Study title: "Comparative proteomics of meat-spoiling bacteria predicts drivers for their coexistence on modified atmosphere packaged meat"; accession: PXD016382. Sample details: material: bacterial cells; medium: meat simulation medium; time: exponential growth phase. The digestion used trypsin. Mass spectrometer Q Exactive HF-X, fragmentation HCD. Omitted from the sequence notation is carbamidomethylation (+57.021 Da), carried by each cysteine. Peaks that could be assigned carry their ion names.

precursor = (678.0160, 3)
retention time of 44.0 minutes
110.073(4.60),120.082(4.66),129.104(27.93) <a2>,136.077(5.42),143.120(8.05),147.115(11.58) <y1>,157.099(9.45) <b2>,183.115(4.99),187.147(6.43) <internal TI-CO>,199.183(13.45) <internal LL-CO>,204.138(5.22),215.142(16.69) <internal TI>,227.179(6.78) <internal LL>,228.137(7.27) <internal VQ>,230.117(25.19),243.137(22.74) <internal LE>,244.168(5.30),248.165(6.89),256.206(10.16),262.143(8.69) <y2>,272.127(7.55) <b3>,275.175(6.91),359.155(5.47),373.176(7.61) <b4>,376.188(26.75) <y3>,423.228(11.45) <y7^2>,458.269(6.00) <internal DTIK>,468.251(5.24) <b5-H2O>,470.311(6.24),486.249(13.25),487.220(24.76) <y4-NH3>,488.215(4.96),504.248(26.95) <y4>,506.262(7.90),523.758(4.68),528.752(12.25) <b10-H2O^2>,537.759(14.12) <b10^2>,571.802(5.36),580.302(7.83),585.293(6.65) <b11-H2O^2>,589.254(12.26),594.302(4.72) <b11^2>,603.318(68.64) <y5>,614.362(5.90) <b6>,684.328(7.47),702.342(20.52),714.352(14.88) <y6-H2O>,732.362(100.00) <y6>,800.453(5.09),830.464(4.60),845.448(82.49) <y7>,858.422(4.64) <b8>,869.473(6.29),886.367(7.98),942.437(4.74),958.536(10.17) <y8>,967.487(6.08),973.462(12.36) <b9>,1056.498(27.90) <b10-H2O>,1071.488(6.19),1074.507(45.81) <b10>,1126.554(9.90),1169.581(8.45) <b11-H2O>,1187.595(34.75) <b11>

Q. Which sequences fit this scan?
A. VGDTIKEDDTLLEVQNDK, very strong, 99%

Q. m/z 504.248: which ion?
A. m/z 504.248: y4, the last 4 residues (QNDK), charge 1+.

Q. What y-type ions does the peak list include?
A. y1, y2, y3, y4, y5, y6, y7 and y8.

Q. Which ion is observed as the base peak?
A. At m/z 732.362 the ion is y6, which denotes the last 6 residues (EVQNDK), charge 1+.

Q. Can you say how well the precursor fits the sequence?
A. The calculated m/z is 678.0075, so the error is +12.5 ppm.